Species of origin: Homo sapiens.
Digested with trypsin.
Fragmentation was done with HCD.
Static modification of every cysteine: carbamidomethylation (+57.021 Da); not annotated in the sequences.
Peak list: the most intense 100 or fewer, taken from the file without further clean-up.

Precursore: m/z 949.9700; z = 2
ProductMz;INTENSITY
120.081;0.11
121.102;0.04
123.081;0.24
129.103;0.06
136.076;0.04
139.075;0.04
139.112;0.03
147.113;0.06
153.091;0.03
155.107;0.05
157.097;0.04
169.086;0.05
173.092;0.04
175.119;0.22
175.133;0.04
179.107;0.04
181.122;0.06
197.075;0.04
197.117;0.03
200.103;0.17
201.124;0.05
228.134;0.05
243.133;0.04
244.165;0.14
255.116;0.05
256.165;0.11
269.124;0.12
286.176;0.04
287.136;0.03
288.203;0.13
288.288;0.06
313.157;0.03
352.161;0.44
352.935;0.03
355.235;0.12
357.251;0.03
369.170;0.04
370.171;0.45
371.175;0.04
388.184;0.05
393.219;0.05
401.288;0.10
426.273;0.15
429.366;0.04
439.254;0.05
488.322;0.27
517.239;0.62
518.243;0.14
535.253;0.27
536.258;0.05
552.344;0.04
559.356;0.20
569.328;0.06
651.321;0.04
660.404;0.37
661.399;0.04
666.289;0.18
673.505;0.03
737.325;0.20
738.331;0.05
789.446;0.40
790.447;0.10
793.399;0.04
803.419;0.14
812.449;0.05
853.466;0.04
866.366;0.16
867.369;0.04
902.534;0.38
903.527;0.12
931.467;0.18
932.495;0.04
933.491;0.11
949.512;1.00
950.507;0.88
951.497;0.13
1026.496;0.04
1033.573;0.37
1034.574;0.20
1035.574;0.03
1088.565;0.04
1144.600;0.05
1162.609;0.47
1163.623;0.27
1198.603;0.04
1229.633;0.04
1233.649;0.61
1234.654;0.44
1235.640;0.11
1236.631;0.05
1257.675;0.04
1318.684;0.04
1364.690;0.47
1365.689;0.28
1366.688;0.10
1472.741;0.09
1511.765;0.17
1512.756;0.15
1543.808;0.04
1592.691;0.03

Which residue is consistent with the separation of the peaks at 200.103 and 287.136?
Delta = 87.033; match: serine (S) (residue mass 87.032).

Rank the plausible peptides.
[Carbamyl]-GVSTFMAEMLETASILR 0.99

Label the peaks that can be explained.
y1 at 175.119, y2 at 288.203, y3 at 401.288, y4 at 488.322, y5 at 559.356, y6 at 660.404, y7 at 789.446, y8 at 902.534, y9 at 1033.573, y10 at 1162.609, y11 at 1233.649, y12 at 1364.690, y13 at 1511.765, b2 at 200.103, b3 at 287.136, b4 at 388.184, b5 at 535.253, b6 at 666.289, b7 at 737.325, b8 at 866.366, y10-H2O at 1144.600, b3-H2O at 269.124, b4-H2O at 370.171, b5-H2O at 517.239, internal TA at 173.092, internal SI at 201.124, internal LE at 243.133, immonium F at 120.081, b4-H2O M+1 at 371.175, b5-H2O M+1 at 518.243, b5 M+1 at 536.258, b7 M+1 at 738.331, y7 M+1 at 790.447, b8 M+1 at 867.369, y9 M+1 at 1034.574, y9 M+2 at 1035.574, y11 M+1 at 1234.654, y12 M+1 at 1365.689, y12 M+2 at 1366.688, y13 M+1 at 1512.756

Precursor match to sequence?
The error is -1.2 ppm, given a calculated m/z of 949.9712.

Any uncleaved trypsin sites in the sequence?
No missed sites.